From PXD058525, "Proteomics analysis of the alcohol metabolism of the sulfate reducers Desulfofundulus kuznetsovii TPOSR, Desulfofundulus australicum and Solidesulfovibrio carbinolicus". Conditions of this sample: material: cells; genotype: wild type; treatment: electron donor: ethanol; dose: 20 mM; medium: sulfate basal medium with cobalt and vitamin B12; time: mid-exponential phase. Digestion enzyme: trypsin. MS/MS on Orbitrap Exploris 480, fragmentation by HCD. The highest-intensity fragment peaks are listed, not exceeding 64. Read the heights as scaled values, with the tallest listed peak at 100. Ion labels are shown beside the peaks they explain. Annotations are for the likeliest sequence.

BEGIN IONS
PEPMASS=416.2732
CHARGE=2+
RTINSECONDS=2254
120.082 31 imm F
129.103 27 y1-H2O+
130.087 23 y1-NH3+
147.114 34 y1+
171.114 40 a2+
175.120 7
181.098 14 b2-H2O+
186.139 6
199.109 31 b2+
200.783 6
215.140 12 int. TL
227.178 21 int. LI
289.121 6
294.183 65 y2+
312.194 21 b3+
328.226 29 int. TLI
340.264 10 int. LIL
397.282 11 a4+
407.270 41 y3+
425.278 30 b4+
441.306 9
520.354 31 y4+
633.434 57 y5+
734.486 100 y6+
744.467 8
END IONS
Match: PTLILFK
Posterior probability: 0.50
Also possible: PTLIIFK - 0.50
Neutral mass: 830.532 Da